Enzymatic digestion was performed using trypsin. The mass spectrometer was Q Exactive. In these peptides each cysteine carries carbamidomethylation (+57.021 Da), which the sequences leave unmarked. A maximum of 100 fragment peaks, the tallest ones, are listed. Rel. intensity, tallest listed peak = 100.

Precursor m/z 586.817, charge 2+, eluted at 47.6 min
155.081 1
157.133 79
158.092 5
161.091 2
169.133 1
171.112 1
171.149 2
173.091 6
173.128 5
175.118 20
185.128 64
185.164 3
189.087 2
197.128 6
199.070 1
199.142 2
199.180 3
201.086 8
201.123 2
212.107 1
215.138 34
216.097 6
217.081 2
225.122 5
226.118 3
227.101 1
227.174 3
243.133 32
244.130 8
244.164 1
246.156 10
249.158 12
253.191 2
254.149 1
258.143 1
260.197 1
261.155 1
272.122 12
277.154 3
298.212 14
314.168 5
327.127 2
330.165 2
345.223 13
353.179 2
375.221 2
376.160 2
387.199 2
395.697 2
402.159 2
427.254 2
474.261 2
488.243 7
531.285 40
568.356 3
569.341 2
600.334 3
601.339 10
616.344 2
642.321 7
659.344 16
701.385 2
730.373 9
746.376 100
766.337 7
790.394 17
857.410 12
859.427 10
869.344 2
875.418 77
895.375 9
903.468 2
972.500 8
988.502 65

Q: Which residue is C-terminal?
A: Arginine [R].

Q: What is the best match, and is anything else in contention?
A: AILESQGEVAR (confident)

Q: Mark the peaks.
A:
| m/z | ion |
|---|---|
| 157.133 | a2 |
| 158.092 | y1-NH3 |
| 171.112 | internal-VA |
| 175.118 | y1 |
| 185.128 | b2 |
| 189.087 | internal-ES-CO |
| 199.070 | internal-ES-H2O |
| 199.180 | internal-IL-CO |
| 215.138 | internal-LE-CO |
| 216.097 | internal-SQ |
| 217.081 | internal-ES |
| 225.122 | internal-LE-H2O |
| 227.174 | internal-IL |
| 243.133 | internal-LE |
| 246.156 | y2 |
| 298.212 | b3 |
| 330.165 | internal-LES |
| 345.223 | y3 |
| 402.159 | internal-ESQG |
| 427.254 | b4 |
| 474.261 | y4 |
| 531.285 | y5 |
| 642.321 | y6-NH3 |
| 659.344 | y6 |
| 746.376 | y7 |
| 857.410 | y8-H2O |
| 875.418 | y8 |
| 988.502 | y9 |